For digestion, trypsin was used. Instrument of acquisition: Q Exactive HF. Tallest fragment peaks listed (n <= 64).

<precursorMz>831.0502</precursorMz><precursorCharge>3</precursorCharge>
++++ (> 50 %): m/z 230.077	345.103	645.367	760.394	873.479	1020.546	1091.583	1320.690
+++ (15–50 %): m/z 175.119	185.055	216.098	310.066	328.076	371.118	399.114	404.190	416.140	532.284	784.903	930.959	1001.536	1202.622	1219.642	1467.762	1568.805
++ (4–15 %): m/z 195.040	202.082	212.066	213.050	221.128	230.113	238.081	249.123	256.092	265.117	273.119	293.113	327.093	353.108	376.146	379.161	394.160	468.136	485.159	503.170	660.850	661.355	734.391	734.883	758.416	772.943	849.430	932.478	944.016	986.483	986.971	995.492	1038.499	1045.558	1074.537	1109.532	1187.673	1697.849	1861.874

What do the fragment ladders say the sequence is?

Precursor: m/z 831.0502; charge: 3+; neutral mass: 2490.129 Da.

From the C-terminus, the y series, with water plus one proton (19.018) as its origin:
y1 175.119: +156.101 = R
y3 404.190: +229.071 = possibly D + N (order not shown)
y4 532.284: +128.094 = K
y5 645.367: +113.083 = L/I
y6 760.394: +115.027 = D
y7 873.479: +113.085 = L/I
y8 1020.546: +147.067 = F
y9 1091.583: +71.037 = A
y10 1219.642: +128.059 = Q
y11 1320.690: +101.048 = T
y12 1467.762: +147.072 = F
y13 1568.805: +101.043 = T
y14 1697.849: +129.044 = E
Final y -> MH+: 793.29 = unidentified residues

From a start of one proton (1.007), the b ions read from the N-terminal end:
b2 230.077: +229.070 = possibly D + N (order not shown)
b3 345.103: +115.026 = D
b4 416.140: +71.037 = A
b5 503.170: +87.030 = S

The complement of y 1697.849 lies 291.12 from b 503.170: possibly Q + Y (order not shown)

Putting the steps together: {229.070}DAS{291.12}ETFTQAFLDLK{229.071}R. This is not a full sequence. Leu and Ile weigh the same, so both are written L.

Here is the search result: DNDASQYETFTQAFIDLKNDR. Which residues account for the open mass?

229.070 = DN (calculated 229.070)
291.12 = QY (calculated 291.122)
229.071 = ND (calculated 229.070)
Whole peptide: calculated 2490.130 Da, measured 2490.129.

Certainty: 99%
Fragment ions: 345.103 b3; 1091.583 y9; 1020.546 y8; 1320.690 y11; 645.367 y5; 760.394 y6; 230.077 b2; 873.479 y7; 1219.642 y10; 328.076 b3-17; 1568.805 y13; 175.119 y1; 1467.762 y12; 216.098 internal SQ; 404.190 y3; 532.284 y4; 930.959 y15(2+); 416.140 b4; 399.114 b4-17; 1202.622 y10-17; 784.903 y13(2+); 212.066 b2-18; 849.430 y14(2+); 1697.849 y14; 293.113 internal YE; 213.050 b2-17; 1038.499 y17(2+); 327.093 b3-18; 202.082 a2; 986.483 y16-17(2+); 221.128 internal TF-28; 394.160 internal YET; 661.355 y11(2+) isotope; 660.850 y11(2+); 273.119 y2-17; 249.123 internal TF; 230.113 internal TQ; 503.170 b5; 485.159 b5-18; 379.161 internal SQY; 265.117 internal YE-28